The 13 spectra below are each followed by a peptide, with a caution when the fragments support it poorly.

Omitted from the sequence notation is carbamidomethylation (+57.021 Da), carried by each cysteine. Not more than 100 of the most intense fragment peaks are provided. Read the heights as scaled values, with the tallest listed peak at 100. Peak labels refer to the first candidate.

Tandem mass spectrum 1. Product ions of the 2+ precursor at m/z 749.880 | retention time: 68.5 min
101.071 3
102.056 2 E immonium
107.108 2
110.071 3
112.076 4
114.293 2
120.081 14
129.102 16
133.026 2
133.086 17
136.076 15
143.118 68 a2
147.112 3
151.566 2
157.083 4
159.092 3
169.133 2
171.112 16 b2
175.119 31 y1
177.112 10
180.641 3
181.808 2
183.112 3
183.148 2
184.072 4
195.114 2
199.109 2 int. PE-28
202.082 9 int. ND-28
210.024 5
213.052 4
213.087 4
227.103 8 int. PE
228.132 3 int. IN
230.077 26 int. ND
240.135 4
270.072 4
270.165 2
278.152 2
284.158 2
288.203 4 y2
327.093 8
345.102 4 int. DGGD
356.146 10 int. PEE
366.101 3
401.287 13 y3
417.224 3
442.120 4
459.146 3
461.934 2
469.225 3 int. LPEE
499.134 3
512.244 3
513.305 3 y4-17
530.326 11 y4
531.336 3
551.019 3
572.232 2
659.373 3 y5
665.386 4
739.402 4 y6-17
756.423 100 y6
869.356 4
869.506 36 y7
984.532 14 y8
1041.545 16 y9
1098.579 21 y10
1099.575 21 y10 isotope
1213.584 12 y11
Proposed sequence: GINDGGDLPEELLR as its M+1 isotope
Match confidence: fairly confident, 85%
Also possible: something unlisted (doubtful, 15%)

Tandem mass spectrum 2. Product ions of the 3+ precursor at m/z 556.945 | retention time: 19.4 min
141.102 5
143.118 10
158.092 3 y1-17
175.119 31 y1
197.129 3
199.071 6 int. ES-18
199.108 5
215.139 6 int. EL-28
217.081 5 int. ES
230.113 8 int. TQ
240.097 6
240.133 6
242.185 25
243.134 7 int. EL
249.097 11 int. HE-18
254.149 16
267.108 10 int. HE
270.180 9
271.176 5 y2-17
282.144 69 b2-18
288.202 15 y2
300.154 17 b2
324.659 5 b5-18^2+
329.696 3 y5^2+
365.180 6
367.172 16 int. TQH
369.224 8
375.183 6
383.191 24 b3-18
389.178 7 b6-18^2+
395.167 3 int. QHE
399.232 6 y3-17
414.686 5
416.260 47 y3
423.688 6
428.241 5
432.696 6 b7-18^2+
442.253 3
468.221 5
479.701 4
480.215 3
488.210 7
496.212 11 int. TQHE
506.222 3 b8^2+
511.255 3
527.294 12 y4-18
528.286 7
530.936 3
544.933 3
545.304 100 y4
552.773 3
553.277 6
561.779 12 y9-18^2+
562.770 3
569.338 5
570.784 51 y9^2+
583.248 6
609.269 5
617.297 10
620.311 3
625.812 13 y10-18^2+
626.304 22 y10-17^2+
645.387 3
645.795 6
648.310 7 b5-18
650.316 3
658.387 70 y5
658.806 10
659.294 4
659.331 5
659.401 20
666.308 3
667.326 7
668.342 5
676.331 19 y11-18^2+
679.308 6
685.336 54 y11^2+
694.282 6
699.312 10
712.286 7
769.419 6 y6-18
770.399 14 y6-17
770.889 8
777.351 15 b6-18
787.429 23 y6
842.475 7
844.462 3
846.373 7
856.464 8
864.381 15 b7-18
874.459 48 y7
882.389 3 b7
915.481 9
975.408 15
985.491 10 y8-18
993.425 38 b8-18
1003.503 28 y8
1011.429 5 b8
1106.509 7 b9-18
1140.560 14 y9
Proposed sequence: [Acetyl]-EKTQHESELEQLR
Match confidence: confident, 99%

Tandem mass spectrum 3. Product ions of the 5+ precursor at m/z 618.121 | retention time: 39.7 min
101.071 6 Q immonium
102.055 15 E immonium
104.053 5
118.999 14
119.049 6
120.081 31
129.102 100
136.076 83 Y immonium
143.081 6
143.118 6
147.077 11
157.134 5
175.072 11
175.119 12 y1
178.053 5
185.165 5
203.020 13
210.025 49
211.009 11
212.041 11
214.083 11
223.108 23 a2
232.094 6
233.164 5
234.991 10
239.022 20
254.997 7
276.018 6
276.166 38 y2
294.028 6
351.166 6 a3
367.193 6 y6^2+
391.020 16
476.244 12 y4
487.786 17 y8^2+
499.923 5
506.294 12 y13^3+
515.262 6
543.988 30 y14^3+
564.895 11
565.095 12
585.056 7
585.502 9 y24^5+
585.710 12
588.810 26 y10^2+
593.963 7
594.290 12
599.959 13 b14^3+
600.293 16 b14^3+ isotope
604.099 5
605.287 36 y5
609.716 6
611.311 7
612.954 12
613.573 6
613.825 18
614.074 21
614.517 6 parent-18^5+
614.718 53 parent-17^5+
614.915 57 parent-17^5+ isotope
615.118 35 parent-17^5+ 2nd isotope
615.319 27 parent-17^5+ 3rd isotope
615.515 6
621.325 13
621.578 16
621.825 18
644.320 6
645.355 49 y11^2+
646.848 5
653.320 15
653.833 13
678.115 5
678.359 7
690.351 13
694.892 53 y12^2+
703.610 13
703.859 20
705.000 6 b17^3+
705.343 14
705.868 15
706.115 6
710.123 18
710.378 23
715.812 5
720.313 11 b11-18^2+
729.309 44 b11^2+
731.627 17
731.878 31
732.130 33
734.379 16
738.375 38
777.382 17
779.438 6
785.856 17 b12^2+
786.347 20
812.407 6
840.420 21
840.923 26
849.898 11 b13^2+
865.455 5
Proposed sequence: YSQKEDRYEEEIKVLSDKLKEAETR
Match confidence: fairly confident, 90%

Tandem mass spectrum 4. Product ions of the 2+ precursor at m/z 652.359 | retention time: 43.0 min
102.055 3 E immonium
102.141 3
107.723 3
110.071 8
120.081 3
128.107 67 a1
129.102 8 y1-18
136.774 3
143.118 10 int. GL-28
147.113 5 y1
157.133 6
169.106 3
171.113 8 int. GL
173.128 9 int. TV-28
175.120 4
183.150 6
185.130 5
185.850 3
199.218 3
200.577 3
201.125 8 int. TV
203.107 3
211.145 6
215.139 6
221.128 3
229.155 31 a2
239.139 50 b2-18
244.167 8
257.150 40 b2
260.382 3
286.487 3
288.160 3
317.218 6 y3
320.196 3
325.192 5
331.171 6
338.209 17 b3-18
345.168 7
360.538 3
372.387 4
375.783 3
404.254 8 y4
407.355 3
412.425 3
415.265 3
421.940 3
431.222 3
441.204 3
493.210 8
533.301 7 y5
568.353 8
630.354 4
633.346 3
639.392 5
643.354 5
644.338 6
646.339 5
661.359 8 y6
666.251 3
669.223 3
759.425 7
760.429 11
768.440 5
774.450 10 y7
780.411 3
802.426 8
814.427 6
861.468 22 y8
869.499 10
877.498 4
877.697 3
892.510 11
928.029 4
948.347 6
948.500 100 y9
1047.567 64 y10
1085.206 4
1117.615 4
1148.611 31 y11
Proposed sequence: [Acetyl]-LTVSSLQESGLK
Match confidence: confident, 99%

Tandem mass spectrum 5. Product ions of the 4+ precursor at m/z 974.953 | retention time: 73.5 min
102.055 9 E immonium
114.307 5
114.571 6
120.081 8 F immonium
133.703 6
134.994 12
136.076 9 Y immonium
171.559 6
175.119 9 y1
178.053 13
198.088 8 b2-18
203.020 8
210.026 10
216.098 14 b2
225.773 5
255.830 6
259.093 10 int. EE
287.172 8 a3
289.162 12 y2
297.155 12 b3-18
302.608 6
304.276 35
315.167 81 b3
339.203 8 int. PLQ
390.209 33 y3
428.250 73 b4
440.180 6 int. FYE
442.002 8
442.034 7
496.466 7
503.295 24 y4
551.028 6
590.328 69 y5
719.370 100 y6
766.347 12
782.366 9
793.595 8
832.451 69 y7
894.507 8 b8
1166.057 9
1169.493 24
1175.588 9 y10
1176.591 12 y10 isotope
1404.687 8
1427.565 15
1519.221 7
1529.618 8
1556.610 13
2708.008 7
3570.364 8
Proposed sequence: NTVIPLQQGEEEEEEEEAFYEDLDDILESITNR
Match confidence: fairly confident, 90%

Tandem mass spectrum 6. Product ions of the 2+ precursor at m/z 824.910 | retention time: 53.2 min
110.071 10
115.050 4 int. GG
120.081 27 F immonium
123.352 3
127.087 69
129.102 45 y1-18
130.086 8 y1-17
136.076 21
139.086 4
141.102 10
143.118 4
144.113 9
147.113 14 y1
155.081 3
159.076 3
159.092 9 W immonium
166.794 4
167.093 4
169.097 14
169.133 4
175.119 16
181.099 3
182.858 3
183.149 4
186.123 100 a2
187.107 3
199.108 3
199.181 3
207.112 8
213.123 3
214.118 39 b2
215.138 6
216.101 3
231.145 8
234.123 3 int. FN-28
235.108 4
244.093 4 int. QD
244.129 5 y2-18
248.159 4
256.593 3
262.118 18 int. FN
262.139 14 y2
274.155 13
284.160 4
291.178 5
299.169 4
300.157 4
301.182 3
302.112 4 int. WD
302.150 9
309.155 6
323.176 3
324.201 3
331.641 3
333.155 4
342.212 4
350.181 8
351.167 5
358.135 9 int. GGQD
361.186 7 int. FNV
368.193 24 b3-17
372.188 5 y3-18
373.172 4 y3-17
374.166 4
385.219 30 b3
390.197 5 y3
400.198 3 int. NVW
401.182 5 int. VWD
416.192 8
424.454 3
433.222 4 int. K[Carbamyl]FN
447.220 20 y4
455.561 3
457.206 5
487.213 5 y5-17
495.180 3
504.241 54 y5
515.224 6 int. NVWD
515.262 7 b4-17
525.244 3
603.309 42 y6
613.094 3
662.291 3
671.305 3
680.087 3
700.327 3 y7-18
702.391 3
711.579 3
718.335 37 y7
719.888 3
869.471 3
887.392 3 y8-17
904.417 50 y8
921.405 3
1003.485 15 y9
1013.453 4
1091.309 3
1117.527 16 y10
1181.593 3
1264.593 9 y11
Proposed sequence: NVK[Carbamyl]FNVWDVGGQDK
Match confidence: tentative, 60%
Also possible: [Carbamyl]-NVKFNVWDVGGQDK (tentative, 40%)

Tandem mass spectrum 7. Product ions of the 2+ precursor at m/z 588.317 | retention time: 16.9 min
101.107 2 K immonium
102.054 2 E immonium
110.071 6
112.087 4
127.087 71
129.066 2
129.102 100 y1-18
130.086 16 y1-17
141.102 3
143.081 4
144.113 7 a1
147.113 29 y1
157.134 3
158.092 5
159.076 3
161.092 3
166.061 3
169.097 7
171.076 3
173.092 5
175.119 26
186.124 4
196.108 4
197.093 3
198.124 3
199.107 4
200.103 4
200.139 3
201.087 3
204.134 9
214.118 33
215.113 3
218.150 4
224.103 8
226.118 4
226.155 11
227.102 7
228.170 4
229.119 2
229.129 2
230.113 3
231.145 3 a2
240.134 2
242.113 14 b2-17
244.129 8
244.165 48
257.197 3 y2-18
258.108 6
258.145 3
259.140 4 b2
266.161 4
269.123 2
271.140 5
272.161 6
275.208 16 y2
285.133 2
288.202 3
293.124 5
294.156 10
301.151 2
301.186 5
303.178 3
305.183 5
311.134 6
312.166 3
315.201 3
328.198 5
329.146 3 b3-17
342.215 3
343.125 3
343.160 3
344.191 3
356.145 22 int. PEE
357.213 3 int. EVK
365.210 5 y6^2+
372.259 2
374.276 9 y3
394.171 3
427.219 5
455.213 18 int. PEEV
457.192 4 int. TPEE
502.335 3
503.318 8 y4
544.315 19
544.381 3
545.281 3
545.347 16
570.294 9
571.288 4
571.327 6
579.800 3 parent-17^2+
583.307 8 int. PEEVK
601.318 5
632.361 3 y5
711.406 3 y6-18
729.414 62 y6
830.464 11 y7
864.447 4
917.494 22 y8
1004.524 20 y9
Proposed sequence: [Carbamyl]-KSSTPEEVKK
Match confidence: confident, 99%

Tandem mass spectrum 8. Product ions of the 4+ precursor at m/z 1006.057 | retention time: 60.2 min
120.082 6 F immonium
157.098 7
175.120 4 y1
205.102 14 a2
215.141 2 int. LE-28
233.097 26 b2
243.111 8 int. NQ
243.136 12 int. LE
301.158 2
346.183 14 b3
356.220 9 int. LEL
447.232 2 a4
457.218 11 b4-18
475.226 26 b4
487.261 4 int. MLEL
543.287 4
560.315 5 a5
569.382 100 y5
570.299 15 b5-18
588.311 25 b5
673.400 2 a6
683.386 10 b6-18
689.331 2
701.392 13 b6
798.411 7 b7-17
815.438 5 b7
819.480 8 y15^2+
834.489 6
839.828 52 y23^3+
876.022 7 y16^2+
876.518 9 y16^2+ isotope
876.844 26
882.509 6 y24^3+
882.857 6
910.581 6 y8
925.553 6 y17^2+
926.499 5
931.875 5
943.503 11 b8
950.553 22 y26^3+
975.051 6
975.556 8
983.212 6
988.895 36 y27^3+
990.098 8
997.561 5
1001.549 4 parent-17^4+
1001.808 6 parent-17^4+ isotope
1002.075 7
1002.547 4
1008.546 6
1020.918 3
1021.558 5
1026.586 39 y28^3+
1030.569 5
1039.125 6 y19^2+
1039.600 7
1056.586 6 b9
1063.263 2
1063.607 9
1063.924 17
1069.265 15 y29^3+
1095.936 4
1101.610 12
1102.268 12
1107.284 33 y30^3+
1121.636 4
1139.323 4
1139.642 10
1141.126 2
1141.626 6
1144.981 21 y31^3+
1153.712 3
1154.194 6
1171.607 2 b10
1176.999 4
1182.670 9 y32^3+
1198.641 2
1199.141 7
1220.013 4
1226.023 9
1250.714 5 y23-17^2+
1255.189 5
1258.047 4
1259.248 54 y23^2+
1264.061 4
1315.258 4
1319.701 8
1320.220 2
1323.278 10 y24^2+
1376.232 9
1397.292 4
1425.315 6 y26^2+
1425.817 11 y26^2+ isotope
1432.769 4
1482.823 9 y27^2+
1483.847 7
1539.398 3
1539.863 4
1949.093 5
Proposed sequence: TMLELLNQLDGFQPNTQVKVIAATNRVDILDPALLR as its M+1 isotope
Match confidence: fairly confident, 90%

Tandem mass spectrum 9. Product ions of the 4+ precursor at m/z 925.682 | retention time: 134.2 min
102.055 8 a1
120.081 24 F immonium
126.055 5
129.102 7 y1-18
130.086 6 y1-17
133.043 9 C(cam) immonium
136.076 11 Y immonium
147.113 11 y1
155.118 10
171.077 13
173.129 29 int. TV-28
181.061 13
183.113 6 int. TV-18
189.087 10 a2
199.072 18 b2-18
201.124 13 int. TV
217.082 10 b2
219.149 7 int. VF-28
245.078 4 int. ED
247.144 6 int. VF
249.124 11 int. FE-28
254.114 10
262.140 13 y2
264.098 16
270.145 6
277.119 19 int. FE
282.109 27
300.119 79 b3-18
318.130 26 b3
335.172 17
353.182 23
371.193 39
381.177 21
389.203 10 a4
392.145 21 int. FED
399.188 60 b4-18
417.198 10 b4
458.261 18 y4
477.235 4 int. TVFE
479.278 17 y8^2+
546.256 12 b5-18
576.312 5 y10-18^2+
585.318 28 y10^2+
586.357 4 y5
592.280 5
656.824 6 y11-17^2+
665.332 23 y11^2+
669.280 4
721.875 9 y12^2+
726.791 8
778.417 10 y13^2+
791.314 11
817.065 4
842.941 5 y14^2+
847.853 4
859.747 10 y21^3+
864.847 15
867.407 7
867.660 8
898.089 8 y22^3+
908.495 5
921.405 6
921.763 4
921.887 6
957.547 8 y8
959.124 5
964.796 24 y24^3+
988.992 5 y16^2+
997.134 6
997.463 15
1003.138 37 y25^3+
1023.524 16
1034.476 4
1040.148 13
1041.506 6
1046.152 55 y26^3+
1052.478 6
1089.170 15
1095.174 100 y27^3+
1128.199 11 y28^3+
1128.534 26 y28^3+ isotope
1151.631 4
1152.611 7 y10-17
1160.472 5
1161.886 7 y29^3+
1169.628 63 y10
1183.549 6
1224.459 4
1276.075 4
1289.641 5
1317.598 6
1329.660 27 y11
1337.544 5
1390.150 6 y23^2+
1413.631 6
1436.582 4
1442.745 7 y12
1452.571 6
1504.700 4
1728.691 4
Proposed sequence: ESTVFEDLSDEAERDEYELLCPDNTRKPVDK
Match confidence: confident, 99%

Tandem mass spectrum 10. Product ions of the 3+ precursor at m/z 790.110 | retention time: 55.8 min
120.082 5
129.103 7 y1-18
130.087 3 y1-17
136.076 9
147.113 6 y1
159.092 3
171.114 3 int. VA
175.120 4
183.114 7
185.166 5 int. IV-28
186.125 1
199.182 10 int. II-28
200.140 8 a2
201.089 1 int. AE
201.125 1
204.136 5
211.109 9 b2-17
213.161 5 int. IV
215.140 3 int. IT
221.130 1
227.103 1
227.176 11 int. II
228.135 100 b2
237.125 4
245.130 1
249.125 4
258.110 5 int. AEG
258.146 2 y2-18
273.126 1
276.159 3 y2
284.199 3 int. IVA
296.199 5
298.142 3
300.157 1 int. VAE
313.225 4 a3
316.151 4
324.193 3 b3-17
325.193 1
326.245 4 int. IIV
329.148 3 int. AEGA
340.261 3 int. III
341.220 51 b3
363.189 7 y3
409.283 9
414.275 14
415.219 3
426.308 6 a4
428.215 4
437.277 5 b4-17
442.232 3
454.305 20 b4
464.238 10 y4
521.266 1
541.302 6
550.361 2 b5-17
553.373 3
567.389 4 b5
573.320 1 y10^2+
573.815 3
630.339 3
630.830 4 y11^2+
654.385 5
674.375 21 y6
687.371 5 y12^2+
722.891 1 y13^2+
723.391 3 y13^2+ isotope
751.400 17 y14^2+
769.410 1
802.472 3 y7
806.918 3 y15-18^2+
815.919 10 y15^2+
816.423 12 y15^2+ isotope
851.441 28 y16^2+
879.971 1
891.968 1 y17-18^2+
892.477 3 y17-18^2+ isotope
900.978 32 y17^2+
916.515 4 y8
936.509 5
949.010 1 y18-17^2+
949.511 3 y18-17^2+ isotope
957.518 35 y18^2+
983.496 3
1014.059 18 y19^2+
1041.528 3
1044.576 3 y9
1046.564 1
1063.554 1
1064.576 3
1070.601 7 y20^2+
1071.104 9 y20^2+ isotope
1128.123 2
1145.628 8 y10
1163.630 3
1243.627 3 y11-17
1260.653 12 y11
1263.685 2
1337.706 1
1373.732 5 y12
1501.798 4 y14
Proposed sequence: LNIIIVAEGAIDTQNKPITSEK as its M+1 isotope
Match confidence: fairly confident, 90%

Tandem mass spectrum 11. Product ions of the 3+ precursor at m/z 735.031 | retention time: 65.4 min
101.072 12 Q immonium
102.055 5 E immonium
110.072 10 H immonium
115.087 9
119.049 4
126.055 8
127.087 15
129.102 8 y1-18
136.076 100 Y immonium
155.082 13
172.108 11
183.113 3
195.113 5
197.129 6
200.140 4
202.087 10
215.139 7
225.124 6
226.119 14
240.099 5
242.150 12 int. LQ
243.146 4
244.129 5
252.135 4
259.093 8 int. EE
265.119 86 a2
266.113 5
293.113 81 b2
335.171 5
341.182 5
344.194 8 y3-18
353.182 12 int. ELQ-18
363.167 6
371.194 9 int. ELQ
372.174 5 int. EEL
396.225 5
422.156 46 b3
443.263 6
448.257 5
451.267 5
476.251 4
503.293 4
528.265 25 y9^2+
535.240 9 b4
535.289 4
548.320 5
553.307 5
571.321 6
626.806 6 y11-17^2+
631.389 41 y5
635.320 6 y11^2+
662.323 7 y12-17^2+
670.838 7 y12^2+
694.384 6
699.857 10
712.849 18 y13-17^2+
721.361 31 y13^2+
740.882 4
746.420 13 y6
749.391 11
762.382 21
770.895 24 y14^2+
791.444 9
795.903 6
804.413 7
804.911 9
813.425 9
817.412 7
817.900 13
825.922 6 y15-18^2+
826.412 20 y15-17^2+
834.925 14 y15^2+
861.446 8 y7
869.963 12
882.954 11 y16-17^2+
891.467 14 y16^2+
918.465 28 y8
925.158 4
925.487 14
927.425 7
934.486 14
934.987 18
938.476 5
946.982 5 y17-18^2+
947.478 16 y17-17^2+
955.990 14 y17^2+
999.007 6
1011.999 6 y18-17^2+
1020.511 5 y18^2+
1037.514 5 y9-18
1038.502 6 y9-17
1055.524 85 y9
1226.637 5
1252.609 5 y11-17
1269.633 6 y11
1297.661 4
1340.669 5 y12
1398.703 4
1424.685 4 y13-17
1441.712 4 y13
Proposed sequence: YEELQVTAGR[Deamidated]HGDDLRNTK
Match confidence: confident, 99%

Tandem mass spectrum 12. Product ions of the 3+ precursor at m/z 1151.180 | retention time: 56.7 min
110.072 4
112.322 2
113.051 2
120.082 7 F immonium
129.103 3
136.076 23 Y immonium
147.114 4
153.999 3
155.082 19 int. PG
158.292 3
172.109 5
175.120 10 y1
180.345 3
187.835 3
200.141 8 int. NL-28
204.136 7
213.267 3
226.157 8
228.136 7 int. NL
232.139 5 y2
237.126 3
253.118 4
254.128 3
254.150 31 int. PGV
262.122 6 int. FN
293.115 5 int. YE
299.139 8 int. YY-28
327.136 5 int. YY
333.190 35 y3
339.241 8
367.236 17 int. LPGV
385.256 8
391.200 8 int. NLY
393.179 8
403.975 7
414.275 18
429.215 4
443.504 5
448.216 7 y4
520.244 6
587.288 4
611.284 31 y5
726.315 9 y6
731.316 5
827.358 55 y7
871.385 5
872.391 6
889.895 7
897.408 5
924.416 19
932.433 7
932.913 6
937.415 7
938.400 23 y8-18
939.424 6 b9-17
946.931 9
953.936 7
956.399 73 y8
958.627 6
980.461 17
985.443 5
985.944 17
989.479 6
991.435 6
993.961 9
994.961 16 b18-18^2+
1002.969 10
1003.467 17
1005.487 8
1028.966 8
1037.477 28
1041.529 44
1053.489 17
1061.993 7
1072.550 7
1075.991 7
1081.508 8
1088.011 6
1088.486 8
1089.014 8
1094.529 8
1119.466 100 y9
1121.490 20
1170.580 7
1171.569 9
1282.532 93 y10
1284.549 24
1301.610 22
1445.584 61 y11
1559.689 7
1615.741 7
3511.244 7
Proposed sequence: DCNSLPGVLGTCKETFNLYYYETDYDTGR
Match confidence: fairly confident, 90%

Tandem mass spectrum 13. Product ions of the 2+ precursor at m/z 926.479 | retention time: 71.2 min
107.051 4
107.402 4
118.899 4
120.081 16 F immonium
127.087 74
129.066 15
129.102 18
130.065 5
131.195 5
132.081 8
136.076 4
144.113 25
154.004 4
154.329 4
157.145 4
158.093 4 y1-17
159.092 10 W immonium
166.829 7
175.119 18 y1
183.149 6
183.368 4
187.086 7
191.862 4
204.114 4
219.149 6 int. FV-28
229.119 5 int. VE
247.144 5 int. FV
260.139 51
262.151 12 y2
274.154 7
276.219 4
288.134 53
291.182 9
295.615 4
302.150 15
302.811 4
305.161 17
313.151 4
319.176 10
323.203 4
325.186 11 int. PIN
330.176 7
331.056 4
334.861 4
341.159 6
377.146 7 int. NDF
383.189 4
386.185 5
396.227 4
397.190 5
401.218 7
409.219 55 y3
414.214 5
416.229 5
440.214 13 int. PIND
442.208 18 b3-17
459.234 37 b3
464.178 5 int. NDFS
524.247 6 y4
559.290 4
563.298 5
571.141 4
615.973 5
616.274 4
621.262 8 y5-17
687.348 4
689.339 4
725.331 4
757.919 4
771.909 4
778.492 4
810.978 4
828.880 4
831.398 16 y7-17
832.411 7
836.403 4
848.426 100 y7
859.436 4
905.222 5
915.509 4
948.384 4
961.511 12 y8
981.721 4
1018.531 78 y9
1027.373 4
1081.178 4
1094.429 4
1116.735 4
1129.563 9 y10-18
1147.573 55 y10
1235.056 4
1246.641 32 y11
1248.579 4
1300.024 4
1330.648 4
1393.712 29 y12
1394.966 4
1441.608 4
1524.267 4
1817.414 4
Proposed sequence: [Carbamyl]-TWKFVEGLPINDFSR
Match confidence: leaning, 70%
Also possible: TWK[Carbamyl]FVEGLPINDFSR (doubtful, 30%)

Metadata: The sample was prepared from Homo sapiens. The sample was digested using trypsin. Fragmentation mode: HCD.